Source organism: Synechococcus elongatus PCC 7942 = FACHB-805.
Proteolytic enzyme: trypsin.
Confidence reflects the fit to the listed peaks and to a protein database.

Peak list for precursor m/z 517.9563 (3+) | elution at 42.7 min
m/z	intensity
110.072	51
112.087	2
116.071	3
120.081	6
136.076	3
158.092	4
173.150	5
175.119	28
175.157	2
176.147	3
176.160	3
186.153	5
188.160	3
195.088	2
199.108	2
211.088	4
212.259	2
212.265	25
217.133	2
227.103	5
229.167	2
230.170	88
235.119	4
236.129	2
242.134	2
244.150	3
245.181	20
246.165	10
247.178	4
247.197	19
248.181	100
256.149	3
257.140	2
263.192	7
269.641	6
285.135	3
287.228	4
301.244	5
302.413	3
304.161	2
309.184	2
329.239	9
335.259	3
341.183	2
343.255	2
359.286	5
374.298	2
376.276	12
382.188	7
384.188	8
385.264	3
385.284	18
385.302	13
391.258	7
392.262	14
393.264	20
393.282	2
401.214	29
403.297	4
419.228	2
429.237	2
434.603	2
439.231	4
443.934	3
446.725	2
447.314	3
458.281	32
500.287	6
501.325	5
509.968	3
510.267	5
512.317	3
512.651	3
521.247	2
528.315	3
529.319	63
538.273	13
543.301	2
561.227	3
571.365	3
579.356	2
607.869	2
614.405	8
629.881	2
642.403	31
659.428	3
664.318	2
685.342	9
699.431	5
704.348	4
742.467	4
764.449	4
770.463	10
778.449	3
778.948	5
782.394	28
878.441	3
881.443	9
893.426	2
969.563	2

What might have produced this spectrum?
[TMT6plex]-VEALQPFHPER [0.99]

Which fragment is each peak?
110.072 immonium H, 112.087 immonium R-NH3, 120.081 immonium F, 158.092 y1-NH3, 175.119 y1, 230.170 intact tag, 269.641 y4++, 301.244 a1, 304.161 y2, 329.239 b1, 382.188 PFH internal, 384.188 y3-NH3, 401.214 y3, 446.725 y7-H2O++, 458.281 b2, 501.325 a3, 521.247 y4-NH3, 529.319 b3, 538.273 y4, 614.405 a4, 642.403 b4, 685.342 y5, 742.467 a5, 770.463 b5, 782.394 y6, 893.426 y7-NH3

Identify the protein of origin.
Signal recognition particle protein (ffh, Q55311), residues 278 to 288 (other genes whose proteins hold it: 1).

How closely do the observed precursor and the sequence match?
m/z (calc) = 517.9542; error = +4.0 ppm.